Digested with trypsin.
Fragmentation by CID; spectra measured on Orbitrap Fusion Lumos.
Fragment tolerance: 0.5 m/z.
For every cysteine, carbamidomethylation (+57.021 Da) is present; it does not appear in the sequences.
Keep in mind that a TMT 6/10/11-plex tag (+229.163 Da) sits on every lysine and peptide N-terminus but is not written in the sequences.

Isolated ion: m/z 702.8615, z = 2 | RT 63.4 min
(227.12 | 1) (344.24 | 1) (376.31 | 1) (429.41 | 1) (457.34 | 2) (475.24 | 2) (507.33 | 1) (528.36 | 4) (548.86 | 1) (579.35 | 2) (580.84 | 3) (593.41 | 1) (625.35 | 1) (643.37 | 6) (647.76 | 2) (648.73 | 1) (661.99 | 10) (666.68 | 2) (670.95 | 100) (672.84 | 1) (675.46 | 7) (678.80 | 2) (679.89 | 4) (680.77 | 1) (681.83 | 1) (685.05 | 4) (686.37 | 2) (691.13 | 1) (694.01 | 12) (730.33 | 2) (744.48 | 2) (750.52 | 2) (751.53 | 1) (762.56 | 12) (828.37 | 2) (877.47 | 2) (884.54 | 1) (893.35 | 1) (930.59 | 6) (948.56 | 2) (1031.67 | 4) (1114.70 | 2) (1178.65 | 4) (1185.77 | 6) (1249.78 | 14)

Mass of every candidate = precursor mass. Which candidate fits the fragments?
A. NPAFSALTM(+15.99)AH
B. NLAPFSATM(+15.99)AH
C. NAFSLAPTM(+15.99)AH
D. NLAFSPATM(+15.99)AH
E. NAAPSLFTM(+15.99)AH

NLAFSPATM(+15.99)AH (D). The b and y ions that match come to 8 for A, 12 for B, 9 for C, 15 for D and 7 for E.

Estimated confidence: 0.99
Peaks accounted for: {"y4": 475.24, "y6": 643.37, "y7": 730.33, "y8": 877.47, "y9": 948.56, "b2": 457.34, "b4": 675.46, "b5": 762.56, "b7": 930.59, "b8": 1031.67, "b9": 1178.65, "b10": 1249.78, "b5-H2O": 744.48, "a2": 429.41, "parent-H2O²⁺": 694.01}